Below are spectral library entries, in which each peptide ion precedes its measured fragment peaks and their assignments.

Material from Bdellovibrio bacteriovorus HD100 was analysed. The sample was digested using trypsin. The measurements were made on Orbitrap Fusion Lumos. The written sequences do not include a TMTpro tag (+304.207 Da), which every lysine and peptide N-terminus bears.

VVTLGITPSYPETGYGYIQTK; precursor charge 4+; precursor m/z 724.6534
136.075 20 imm. Y
206.565 3
215.138 5
226.810 8
226.825 59
227.102 6
230.170 10
233.179 6
242.148 4
249.392 4
272.160 6 internal TLG
305.214 11 whole tag
328.149 5 internal PET
330.145 4
331.710 5 y3-18^2
385.170 4 internal PETG
387.756 6
388.286 4
390.303 9
404.283 15 b1
418.298 21
419.302 23
451.320 54 y1
476.977 6
494.819 18
503.309 4
503.348 16 b2
508.343 4
520.237 4
531.381 4
532.385 9
548.315 3
552.367 39 y2
586.386 10 b3-18
604.398 22 b3
615.384 9
616.389 9
646.409 18
647.412 34
663.401 10 y3-17
680.426 25 y3
715.934 11
717.487 14 b4
774.501 53 b5
781.414 6
794.516 6
800.465 5
801.463 18
802.467 29
833.489 9
834.492 10
886.498 3
887.586 19 b6
917.491 10
918.494 10
934.388 4
968.549 4
988.634 14 b7
996.565 4 y6-17
997.550 5
998.559 8
1013.595 4 y6
1029.574 8
1030.578 17
1031.582 21
1126.604 4
1144.662 9
1216.697 8
1286.735 9
1287.735 100
1290.745 17
1291.743 59
1293.753 43
1315.732 5
1323.759 3
2068.396 4
2136.126 3
2805.816 4
2947.833 5
2978.554 4
Match confidence: 99%

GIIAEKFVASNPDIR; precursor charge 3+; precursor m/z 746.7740
211.473 5
226.822 100
230.169 16
233.180 9
233.249 4
288.202 86 y2
293.555 5
297.597 5
305.214 17 whole tag
323.224 6
359.238 11
362.235 8 b1
378.263 6
406.261 16
419.262 8
427.707 10
433.726 5
451.319 22
475.316 12 b2
500.280 7 y4
505.950 6
522.357 17
548.370 11
588.403 8 b3
589.290 7
592.340 8
593.344 8
605.335 14
610.895 10 b6^2
645.433 7
651.396 15
653.403 17
659.437 8 b4
679.533 5
684.431 10 b7^2
737.437 14
740.411 16
741.414 20
769.484 11 b9^2
839.484 10
840.483 12
841.486 13
854.410 18
856.016 5
866.446 9
870.017 7 b11^2
899.543 12
915.304 5
924.495 5
968.516 9
969.527 15
970.527 17
976.057 39 b13^2
1039.086 29
1040.587 68
1041.573 10
1042.591 20
1085.623 10
1086.625 13
1114.495 11
1187.688 7
1197.532 9
1262.713 7
1329.741 6
1330.745 89
1334.748 47
1336.764 31
1338.749 7
1400.210 5
1916.040 9
1918.016 10
1920.029 8
1922.046 7
Match confidence: 99%

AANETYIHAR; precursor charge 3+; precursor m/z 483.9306
110.071 25 imm. H
136.075 53 imm. Y
175.119 35 y1
192.111 17 y3^2
209.103 14 internal HA
226.810 7
226.825 59
229.130 6 y2-17
237.124 7
243.368 5
246.156 25 y2
248.652 5 y4^2
249.160 5
251.150 12 internal IH
305.215 13 whole tag
348.177 5
348.257 15 a1
366.187 29 y3-17
376.251 100 b1
378.696 6
383.214 94 y3
387.210 5
414.213 12 internal YIH
447.288 75 b2
451.320 6
452.283 10
464.314 11
478.589 6
496.298 71 y4
533.336 12 a3
560.333 6
561.331 95 b3
573.481 4
612.137 4
628.453 4
642.331 3 y5-17
659.361 60 y5
662.380 9 a4
690.373 41 b4
743.395 4
745.287 5
747.402 4
760.407 37 y6
773.409 18 b5-18
791.420 20 b5
833.245 4
872.447 5
874.235 4
889.451 7 y7
890.454 8
954.479 7 b6
978.117 4
995.246 4
1003.499 4 y8
1014.480 4
1146.583 4
1156.042 4
Match confidence: 99%

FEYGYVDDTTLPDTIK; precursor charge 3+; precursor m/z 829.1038
136.076 19 imm. Y
213.087 7 internal PD
223.168 2
225.463 2
226.815 33
226.831 19
230.170 3
231.062 6 internal DD
240.652 3
282.108 8
296.124 4 internal PDT-18
305.215 4 whole tag
314.099 6
314.135 17 internal PDT
330.130 10 internal VDD
333.091 3
379.124 3
381.214 3
388.289 5
397.136 9
401.209 9
430.264 7 y5-18^2
439.269 12 y5^2
450.322 3
451.320 72 y1
452.283 9 b1
482.741 8
504.069 3
532.273 3
547.341 5
548.296 3
564.403 20 y2
581.326 24 b2
660.428 7
665.453 25 y3
729.449 6
730.337 6
739.346 6
739.843 8
744.389 22 b3
745.475 5
746.474 8
780.478 18 y4
800.410 4
801.410 67 b4
859.523 8 y5-18
877.531 100 y5
936.479 15 a5
964.474 83 b5
990.616 3 y6
1063.542 30 b6
1091.689 3
1178.566 13 b7
1293.592 12 b8
1477.691 10 b10-18
1479.674 3
1495.695 5 b10
1496.686 12
1502.700 5
Match confidence: 99%

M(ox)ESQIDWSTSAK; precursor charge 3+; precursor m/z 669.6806
159.092 32 imm. W
226.822 100
305.214 12 whole tag
307.690 19
327.320 7
343.179 9
344.039 8
359.028 8
388.286 8
389.692 12
395.063 9
436.895 8
446.180 10
451.320 52 y1
477.082 8
522.358 37 y2
570.329 17
581.295 15 b2
609.391 40 y3
614.370 17
690.411 12
710.437 18 y4
745.445 15
761.444 12
765.680 8
796.383 36 b4
797.473 12 y5
908.488 12
909.479 8
924.492 12
925.512 16
925.999 13
960.498 28 b6-64
1024.492 51 b6
1104.538 9
1120.168 9
1155.641 9
1865.916 9
Match confidence: 99%

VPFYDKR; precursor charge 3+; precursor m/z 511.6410
215.152 4
217.133 5 internal PF-28
219.165 3
226.822 30
230.170 6
233.181 2
245.128 4 internal PF
248.164 2
251.171 2
303.713 3
304.214 100 y2^2
345.036 2
361.726 2 y3^2
376.288 28 a1
378.259 2
388.289 7
389.963 2
404.282 90 b1
446.284 14
448.285 14
449.296 10
450.298 11
452.301 13
508.636 2
523.218 11 internal PFYD
535.301 2
556.808 3 y6-17^2
565.320 51 y6^2
590.394 3 y2-17
607.420 15 y2
648.404 13 b3
686.390 35
687.893 28
688.395 29
689.398 32
701.391 3
701.889 4
705.421 5 y3-17
745.187 2
811.468 2 b4
885.512 2 y4
926.493 19 b5
955.510 5
968.498 8
970.499 7
971.499 7
972.511 8
974.508 9
1000.510 3
1069.603 3
1112.610 5 y6-17
1128.628 2
1129.631 50 y6
1139.601 2
1142.604 2
1146.620 2
1193.609 8
1199.632 4
1210.635 24
1214.632 19
1216.655 17
1218.660 18
1220.669 12
1222.669 20
1224.667 10
1243.639 7
Match confidence: 98%